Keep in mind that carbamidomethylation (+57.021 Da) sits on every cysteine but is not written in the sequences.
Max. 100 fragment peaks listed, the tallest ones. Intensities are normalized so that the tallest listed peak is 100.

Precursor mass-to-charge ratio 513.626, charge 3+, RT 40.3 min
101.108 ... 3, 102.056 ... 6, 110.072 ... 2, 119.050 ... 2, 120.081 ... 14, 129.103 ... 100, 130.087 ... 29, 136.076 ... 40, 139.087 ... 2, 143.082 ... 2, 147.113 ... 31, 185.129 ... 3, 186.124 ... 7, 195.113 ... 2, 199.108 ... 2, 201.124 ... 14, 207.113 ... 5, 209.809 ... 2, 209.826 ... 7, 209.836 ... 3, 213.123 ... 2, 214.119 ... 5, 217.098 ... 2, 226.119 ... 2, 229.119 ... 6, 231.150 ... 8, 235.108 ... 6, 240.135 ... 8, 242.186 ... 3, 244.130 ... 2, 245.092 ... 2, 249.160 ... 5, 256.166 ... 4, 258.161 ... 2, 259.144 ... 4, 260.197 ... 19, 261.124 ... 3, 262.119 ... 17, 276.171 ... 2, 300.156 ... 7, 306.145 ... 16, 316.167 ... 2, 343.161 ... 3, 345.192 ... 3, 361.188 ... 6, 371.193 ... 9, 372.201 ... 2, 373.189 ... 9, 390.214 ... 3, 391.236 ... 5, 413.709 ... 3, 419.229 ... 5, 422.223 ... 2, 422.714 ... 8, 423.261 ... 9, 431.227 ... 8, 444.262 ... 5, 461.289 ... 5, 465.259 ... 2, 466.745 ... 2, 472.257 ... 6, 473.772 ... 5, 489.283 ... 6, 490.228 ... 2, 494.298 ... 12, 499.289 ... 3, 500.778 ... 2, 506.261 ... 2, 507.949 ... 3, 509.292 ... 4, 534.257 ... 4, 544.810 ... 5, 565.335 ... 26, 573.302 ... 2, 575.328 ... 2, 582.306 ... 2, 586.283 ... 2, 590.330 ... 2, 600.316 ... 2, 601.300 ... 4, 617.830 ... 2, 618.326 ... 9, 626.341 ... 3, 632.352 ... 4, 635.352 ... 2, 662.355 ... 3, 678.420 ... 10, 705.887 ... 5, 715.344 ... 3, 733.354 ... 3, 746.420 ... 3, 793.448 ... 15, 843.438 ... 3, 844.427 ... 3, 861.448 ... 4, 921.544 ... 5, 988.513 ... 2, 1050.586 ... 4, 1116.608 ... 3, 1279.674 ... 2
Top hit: KFNVEKDIAAYIK (very strong, 99%)
PTMs: none
Calculated monoisotopic mass: 1537.8504 Da
Explained intensity: 81%
Cleavages seen: 12 of 12
Observed mass: 1537.856 Da
Ion assignments: [(129.103, "y1-H2O"), (136.076, "Imm-Y"), (147.113, "y1"), (130.087, "y1-NH3"), (565.335, "y5"), (260.197, "y2"), (262.119, "internal-FN"), (306.145, "internal-AAY"), (793.448, "y7"), (120.081, "Imm-F"), (201.124, "internal-VE-CO"), (494.298, "y4"), (678.420, "y6"), (423.261, "y3"), (371.193, "internal-DIAA"), (618.326, "b5"), (373.189, "b3-NH3"), (422.714, "b7-NH3 2+"), (431.227, "b7 2+"), (186.124, "internal-NV-CO"), (300.156, "internal-DIA"), (489.283, "b4"), (229.119, "internal-VE"), (102.056, "Imm-E"), (472.257, "b4-NH3"), (361.188, "internal-FNV"), (235.108, "internal-AY"), (921.544, "y8"), (214.119, "internal-NV"), (461.289, "a4"), (419.229, "internal-IAAY"), (705.887, "y12 2+"), (207.113, "internal-AY-CO"), (632.352, "y11 2+"), (861.448, "b7"), (601.300, "b5-NH3"), (256.166, "internal-IAA"), (1050.586, "y9"), (259.144, "b2-NH3"), (185.129, "internal-IA"), (843.438, "b7-H2O"), (343.161, "internal-NVE"), (390.214, "b3"), (101.108, "a1"), (242.186, "y2-H2O"), (507.949, "parent-NH3 3+"), (844.427, "b7-NH3"), (1116.608, "b10"), (746.420, "b6"), (276.171, "b2"), (258.161, "b2-H2O"), (372.201, "b3-H2O"), (575.328, "y10 2+"), (600.316, "b5-H2O"), (490.228, "internal-FNVE"), (1279.674, "b11"), (590.330, "a5"), (422.223, "b7-H2O 2+"), (143.082, "internal-AA"), (244.130, "internal-KD")]

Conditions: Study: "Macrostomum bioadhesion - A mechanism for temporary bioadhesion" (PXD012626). organism=Macrostomum lignano. Enzyme used for proteolysis: Lys-N. Fragmentation by HCD; spectra measured on Q Exactive.